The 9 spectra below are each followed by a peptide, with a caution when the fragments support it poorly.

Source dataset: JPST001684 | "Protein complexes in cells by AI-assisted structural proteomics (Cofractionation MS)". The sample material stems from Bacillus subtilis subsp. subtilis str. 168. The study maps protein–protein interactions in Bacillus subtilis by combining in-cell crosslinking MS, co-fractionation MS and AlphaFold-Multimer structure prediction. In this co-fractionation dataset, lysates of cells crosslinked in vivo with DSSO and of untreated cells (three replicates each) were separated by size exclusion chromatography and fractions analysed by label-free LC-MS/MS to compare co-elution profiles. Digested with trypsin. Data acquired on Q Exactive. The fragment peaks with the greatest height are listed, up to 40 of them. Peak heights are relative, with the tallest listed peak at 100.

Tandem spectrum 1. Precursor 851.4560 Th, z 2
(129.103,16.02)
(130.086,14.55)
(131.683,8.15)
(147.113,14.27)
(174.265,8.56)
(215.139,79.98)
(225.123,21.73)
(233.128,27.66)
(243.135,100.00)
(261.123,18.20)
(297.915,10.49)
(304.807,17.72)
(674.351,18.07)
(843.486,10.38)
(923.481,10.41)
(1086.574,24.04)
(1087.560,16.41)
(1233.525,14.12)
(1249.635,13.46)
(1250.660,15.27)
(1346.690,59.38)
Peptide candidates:
1. ELLPYNEENVQLIK	probable, 90%
Mods: none; Theoretical neutral mass: 1700.8985 Da; Protein: Uncharacterized protein YwqB (ywqB, P96714)
Labelled peaks:
m/z 129.103: y1-H2O
m/z 130.086: y1-NH3
m/z 147.113: y1
m/z 215.139: a2
m/z 225.123: b2-H2O
m/z 233.128: int PY-CO
m/z 243.135: b2
m/z 261.123: int PY
m/z 843.486: y7
m/z 1086.574: y9
m/z 1249.635: y10
m/z 1346.690: y11

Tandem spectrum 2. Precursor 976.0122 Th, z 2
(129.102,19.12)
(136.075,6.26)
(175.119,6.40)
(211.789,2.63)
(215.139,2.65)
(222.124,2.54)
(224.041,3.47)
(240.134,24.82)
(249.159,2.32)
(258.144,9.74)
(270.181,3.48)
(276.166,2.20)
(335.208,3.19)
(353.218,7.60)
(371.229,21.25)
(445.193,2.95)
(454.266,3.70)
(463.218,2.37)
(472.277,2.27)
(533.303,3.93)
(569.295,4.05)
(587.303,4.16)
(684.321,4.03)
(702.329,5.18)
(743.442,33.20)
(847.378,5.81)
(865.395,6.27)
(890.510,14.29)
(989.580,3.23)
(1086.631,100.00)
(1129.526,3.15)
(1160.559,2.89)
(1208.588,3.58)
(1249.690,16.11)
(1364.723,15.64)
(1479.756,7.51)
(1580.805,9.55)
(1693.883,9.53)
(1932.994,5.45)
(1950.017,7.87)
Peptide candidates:
1. EKLTDDYPVFPISAVTR	confident, 99%
Mods: none; Theoretical neutral mass: 1950.0098 Da; Protein: GTPase Obg (obg, P20964)
Labelled peaks:
m/z 136.075: Y immonium
m/z 175.119: y1
m/z 215.139: int LT
m/z 240.134: b2-H2O
m/z 258.144: b2
m/z 276.166: y2
m/z 353.218: b3-H2O
m/z 371.229: b3
m/z 445.193: int LTDD
m/z 454.266: b4-H2O
m/z 472.277: b4
m/z 533.303: y5
m/z 569.295: b5-H2O
m/z 587.303: b5
m/z 684.321: b6-H2O
m/z 702.329: b6
m/z 743.442: y7
m/z 847.378: b7-H2O
m/z 865.395: b7
m/z 890.510: y8
m/z 989.580: y9
m/z 1086.631: y10
m/z 1208.588: b10
m/z 1249.690: y11
m/z 1364.723: y12
m/z 1479.756: y13
m/z 1580.805: y14
m/z 1693.883: y15

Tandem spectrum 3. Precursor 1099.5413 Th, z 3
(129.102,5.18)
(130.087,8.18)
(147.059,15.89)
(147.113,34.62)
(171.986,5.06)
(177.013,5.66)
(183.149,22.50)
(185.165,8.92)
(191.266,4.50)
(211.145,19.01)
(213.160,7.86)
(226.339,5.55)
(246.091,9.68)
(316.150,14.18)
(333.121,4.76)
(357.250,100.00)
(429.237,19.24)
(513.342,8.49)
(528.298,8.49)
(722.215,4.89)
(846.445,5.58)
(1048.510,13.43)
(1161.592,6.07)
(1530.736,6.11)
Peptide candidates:
1. LVSEVLESNGSTSQASIC[+71.0371]ASTLAMM[+15.9949]DAGVPIK	likely, 75%
2. LVSEVLESNGSTSQASIC[+71.0371]ASTLAM[+15.9949]MDAGVPIK	unlikely, 10%
Protein: Polyribonucleotide nucleotidyltransferase (pnp, P50849)
Labelled peaks, assuming the first:
m/z 129.102: y1-H2O
m/z 130.087: y1-NH3
m/z 147.113: y1
m/z 183.149: int PI-CO
m/z 185.165: a2
m/z 211.145: int PI
m/z 213.160: b2
m/z 246.091: int C[+71.0371]A
m/z 316.150: int VSE
m/z 333.121: int C[+71.0371]AS
m/z 357.250: y3
m/z 429.237: b4
m/z 513.342: y5
m/z 528.298: b5
m/z 846.445: y8
m/z 1048.510: y10
m/z 1161.592: y11

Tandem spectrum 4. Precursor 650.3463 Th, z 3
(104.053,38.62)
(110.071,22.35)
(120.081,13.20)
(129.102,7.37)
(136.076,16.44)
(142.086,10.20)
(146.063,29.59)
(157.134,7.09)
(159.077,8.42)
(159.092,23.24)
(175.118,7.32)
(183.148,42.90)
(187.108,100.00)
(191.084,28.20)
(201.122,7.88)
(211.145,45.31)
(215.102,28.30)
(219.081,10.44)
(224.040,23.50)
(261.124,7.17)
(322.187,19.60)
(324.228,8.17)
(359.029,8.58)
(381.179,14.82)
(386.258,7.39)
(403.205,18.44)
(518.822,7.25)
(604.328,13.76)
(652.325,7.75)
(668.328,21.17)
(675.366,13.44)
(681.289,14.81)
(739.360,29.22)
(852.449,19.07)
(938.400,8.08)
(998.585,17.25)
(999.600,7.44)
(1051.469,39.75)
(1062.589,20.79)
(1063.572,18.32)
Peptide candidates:
1. DVTGTVNSIPLIASSIM(+15.99)SK	probable, 90%
Mods: oxidation on M17; Theoretical neutral mass: 1948.0187 Da; Protein: Pyrimidine-nucleoside phosphorylase (pdp, P39142)
Labelled peaks:
m/z 104.053: M immonium
m/z 129.102: y1-H2O
m/z 187.108: a2
m/z 215.102: b2
m/z 324.228: int IPL
m/z 381.179: y3
m/z 604.328: y6-CH4SO
m/z 668.328: y6
m/z 675.366: y7-CH4SO
m/z 739.360: y7
m/z 852.449: y8
m/z 998.585: y10-CH4SO
m/z 1062.589: y10

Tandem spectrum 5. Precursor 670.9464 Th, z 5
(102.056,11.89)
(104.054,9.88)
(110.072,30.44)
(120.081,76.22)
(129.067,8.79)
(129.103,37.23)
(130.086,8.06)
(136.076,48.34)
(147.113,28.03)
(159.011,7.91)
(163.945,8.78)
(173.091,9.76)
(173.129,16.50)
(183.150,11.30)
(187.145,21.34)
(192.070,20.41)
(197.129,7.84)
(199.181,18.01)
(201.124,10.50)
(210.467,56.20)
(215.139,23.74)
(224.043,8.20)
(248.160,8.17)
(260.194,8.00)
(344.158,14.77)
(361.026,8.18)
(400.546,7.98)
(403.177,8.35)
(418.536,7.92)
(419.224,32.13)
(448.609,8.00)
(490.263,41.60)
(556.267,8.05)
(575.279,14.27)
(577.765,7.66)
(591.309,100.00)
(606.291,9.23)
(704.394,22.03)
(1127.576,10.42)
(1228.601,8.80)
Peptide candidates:
1. QHDELRPITFDLDFISHPEGSVLITAGNTK	possible, 60%
2. none of these	possible, 40%
Labelled peaks:
m/z 102.056: E immonium
m/z 110.072: H immonium
m/z 120.081: F immonium
m/z 129.067: int AG
m/z 129.103: y1-H2O
m/z 130.086: y1-NH3
m/z 147.113: y1
m/z 173.091: y3-NH3^2
m/z 173.129: int IS-CO
m/z 187.145: int IT-CO
m/z 197.129: int IT-H2O
m/z 201.124: int IS
m/z 215.139: int IT
m/z 248.160: y2
m/z 344.158: int TAGN
m/z 419.224: y4
m/z 490.263: y5
m/z 591.309: y6
m/z 704.394: y7

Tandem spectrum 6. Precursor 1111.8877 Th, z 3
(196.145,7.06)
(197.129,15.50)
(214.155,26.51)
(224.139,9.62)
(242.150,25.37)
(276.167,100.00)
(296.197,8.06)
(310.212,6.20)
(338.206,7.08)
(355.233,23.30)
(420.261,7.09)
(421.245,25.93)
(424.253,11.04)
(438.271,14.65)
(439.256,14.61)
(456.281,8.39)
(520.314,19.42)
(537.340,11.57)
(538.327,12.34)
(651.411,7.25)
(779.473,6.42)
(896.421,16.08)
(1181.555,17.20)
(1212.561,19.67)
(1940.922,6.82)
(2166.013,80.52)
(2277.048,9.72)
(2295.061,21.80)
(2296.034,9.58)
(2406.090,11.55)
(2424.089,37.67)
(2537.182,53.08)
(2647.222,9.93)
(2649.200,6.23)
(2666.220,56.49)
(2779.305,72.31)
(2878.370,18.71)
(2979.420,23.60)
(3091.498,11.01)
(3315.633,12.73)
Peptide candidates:
1. QLLTVLEIEEPELNTIMADVADEYRGDTR	probable, 90%
Mods: none; Theoretical neutral mass: 3332.6446 Da; Protein: Segregation and condensation protein B (scpB, P35155)
Labelled peaks:
m/z 214.155: a2
m/z 224.139: b2-H2O
m/z 242.150: b2
m/z 276.167: y2
m/z 338.206: b3-NH3
m/z 355.233: b3
m/z 438.271: b4-H2O
m/z 439.256: b4-NH3
m/z 456.281: b4
m/z 537.340: b5-H2O
m/z 538.327: b5-NH3
m/z 651.411: b6-NH3
m/z 896.421: y7
m/z 1181.555: y10
m/z 1212.561: y21^2
m/z 2166.013: y19
m/z 2277.048: y20-H2O
m/z 2295.061: y20
m/z 2406.090: y21-H2O
m/z 2424.089: y21
m/z 2537.182: y22
m/z 2649.200: y23-NH3
m/z 2666.220: y23
m/z 2779.305: y24
m/z 2878.370: y25
m/z 2979.420: y26

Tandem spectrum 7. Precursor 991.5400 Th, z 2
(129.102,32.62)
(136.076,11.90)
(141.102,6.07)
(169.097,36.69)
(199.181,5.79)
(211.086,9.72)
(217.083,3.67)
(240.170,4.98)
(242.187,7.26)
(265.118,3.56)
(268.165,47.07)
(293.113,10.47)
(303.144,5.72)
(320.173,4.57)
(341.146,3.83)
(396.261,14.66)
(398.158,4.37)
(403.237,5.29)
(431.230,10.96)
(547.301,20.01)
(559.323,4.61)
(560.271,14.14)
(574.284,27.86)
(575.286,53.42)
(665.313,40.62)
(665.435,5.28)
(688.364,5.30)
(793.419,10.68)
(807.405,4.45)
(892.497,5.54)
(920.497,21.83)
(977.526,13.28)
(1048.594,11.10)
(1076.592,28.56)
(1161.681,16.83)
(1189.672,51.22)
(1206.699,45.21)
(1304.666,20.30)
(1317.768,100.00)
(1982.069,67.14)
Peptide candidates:
1. YRNLPYIGVLKPAVYES	confident, 99%
Mods: none; Theoretical neutral mass: 1981.0673 Da; Protein: Hypoxanthine-guanine phosphoribosyltransferase (hprT, P37472)
Labelled peaks:
m/z 136.076: Y immonium
m/z 141.102: int PA-CO
m/z 169.097: int PA
m/z 217.083: y2-H2O
m/z 242.187: int LK
m/z 265.118: int YE-CO
m/z 268.165: int PAV
m/z 293.113: int YE
m/z 303.144: b2-NH3
m/z 320.173: b2
m/z 396.261: int KPAV
m/z 398.158: y3
m/z 431.230: int PYIG
m/z 547.301: b4
m/z 560.271: int PAVYE
m/z 665.313: y6
m/z 793.419: y7
m/z 807.405: b6
m/z 920.497: b7
m/z 977.526: b8
m/z 1048.594: a9
m/z 1076.592: b9
m/z 1161.681: a10
m/z 1189.672: b10
m/z 1317.768: b11
m/z 1982.069: prec

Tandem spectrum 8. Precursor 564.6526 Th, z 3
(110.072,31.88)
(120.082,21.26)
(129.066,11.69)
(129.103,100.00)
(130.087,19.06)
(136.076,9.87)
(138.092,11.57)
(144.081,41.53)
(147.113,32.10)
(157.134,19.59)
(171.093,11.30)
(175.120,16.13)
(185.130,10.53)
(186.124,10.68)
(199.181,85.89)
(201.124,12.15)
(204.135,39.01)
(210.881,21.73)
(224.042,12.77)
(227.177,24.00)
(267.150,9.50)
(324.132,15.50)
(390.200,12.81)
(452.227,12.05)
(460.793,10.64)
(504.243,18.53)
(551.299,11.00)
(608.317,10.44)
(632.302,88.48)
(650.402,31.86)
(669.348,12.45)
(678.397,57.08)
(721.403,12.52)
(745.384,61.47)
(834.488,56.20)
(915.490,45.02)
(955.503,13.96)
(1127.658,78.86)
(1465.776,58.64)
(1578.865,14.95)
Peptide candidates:
1. LLKGEHVGLIGANGEGK	confident, 99%
Mods: none; Theoretical neutral mass: 1690.9366 Da; Protein: Uncharacterized ABC transporter ATP-binding protein YfmM (yfmM, O34512)
Labelled peaks:
m/z 110.072: H immonium
m/z 129.066: int GA
m/z 129.103: y1-H2O
m/z 130.087: y1-NH3
m/z 147.113: y1
m/z 186.124: y2-H2O
m/z 199.181: a2
m/z 204.135: y2
m/z 227.177: b2
m/z 324.132: int GEH
m/z 390.200: y4
m/z 452.227: int KGEH
m/z 504.243: y5
m/z 632.302: y7
m/z 650.402: a6
m/z 669.348: y14^2
m/z 678.397: b6
m/z 745.384: y8
m/z 834.488: b8
m/z 915.490: y10
m/z 1465.776: y15
m/z 1578.865: y16

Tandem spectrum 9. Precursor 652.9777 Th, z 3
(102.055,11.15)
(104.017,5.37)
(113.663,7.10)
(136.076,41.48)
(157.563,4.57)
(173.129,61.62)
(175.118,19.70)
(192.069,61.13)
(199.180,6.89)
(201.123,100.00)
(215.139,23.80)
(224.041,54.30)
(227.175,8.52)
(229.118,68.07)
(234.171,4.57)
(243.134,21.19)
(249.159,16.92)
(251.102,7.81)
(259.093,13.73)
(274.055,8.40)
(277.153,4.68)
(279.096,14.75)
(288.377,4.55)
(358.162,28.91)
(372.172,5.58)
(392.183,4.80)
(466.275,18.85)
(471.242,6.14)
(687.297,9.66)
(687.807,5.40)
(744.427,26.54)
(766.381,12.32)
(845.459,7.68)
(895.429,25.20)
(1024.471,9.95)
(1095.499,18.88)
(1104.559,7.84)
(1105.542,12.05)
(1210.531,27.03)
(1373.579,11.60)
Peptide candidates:
1. VEELLYDAEENADKYR	confident, 99%
Mods: none; Theoretical neutral mass: 1955.9113 Da; Protein: Septation ring formation regulator EzrA (ezrA, O34894)
Labelled peaks:
m/z 102.055: E immonium
m/z 136.076: Y immonium
m/z 175.118: y1
m/z 199.180: int LL-CO
m/z 201.123: a2
m/z 215.139: int EL-CO
m/z 227.175: int LL
m/z 229.118: b2
m/z 243.134: int EL
m/z 249.159: int LY-CO
m/z 251.102: int YD-CO
m/z 259.093: int EE
m/z 277.153: int LY
m/z 279.096: int YD
m/z 358.162: b3
m/z 372.172: int EEL
m/z 392.183: int LYD
m/z 466.275: y3
m/z 471.242: b4
m/z 687.297: y11^2
m/z 766.381: y6
m/z 895.429: y7
m/z 1024.471: y8
m/z 1095.499: y9
m/z 1210.531: y10
m/z 1373.579: y11